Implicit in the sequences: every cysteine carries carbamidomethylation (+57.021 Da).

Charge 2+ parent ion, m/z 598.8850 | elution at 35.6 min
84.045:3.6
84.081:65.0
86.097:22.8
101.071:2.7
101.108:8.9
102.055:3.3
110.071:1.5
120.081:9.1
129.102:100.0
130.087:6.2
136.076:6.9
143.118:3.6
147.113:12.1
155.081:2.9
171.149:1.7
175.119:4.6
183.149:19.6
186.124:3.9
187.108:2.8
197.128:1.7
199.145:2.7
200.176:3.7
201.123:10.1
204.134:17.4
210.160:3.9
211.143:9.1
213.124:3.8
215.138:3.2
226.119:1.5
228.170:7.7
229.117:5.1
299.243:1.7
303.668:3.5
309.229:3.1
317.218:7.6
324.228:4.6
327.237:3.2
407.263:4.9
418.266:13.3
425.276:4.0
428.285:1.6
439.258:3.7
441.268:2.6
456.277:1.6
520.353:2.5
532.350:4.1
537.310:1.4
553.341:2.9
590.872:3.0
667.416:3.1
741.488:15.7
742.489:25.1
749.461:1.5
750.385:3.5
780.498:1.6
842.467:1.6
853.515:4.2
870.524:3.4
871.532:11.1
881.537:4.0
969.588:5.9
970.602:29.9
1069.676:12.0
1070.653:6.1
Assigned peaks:
147.11 → y1 +K
204.13 → y2 +G
317.22 → y3 +L
418.27 → y4 +T
741.49 → y7 +PLI
870.52 → y8 +E
969.59 → y9 +V
228.17 → b2 +KV
327.24 → b3 +V
456.28 → b4 +E
553.34 → b5 +P
129.10 → y1-H2O
130.09 → y1-NH3
186.12 → y2-H2O
187.11 → y2-NH3
853.52 → y8-NH3
210.16 → b2-H2O
211.14 → b2-NH3
309.23 → b3-H2O
439.26 → b4-NH3
101.11 → a1
200.18 → a2
299.24 → a3
428.29 → a4
324.23 → internal-PLI
425.28 → internal-PLIT
84.05 → imm(E-H2O)
84.08 → imm(K-NH3)
86.10 → imm(L/I)
102.06 → imm(E)
Sequences that fit:
  KVVEPLITLGK (secure)
Theoretical neutral mass: 1195.7540 Da
Bonds covered: 8 of 10
Observed mass: 1195.755 Da
Order not fixed by the main ion series: K1-V2

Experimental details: Sample from Burkholderia sp. H5.7(2011). Sample conditions: strain: SRS-46; genome: SAMN08567954; material: cells; treatment: uranyl nitrate; dose: 1000 µM uranium; time: 1 day; medium: 4 M medium with 0.04% yeast extract. Cleavage enzyme: trypsin. These spectra were measured on Q Exactive.